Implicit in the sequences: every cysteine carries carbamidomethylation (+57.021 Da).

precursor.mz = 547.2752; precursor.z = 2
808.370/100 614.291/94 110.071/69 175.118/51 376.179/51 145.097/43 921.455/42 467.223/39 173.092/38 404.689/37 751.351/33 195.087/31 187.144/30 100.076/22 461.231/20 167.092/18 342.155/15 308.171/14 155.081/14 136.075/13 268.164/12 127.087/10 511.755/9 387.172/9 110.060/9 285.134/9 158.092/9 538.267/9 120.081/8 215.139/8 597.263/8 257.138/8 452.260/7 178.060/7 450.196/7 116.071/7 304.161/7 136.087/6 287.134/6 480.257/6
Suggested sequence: ATLGHFYER (99%)
Modifications: none
Calculated mass: 1092.5352 Da
Precursor mass error: +0.6 ppm
Cleavages seen: 8 of 8
Taxon: Homo sapiens
Observed mass: 1092.536 Da
Annotated peaks:
m/z 110.071: Imm-H
m/z 120.081: Imm-F
m/z 136.075: Imm-Y
m/z 145.097: a2
m/z 155.081: b2-H2O
m/z 158.092: y1-NH3
m/z 167.092: int GH-CO
m/z 173.092: b2
m/z 175.118: y1
m/z 187.144: int TL-CO
m/z 195.087: int GH
m/z 215.139: int TL
m/z 257.138: int HF-CO
m/z 268.164: b3-H2O
m/z 285.134: int HF
m/z 287.134: y2-NH3
m/z 304.161: y2
m/z 308.171: int LGH
m/z 342.155: int GHF
m/z 376.179: y5^2
m/z 404.689: y6^2
m/z 450.196: y3-NH3
m/z 452.260: a5
m/z 461.231: y7^2
m/z 467.223: y3
m/z 480.257: b5
m/z 511.755: y8^2
m/z 538.267: prec-H2O^2
m/z 597.263: y4-NH3
m/z 614.291: y4
m/z 751.351: y5
m/z 808.370: y6
m/z 921.455: y7

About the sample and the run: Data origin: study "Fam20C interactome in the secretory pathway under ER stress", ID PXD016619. The sample analysed here came from Homo sapiens. Sample details: strain: HepG2; material: cells; genotype: FLAG-tagged Fam20C overexpression; extract: anti-FLAG immunoprecipitation, in-gel digest. Enzymatic digestion was performed using trypsin. Fragmentation: HCD; instrument: Q Exactive.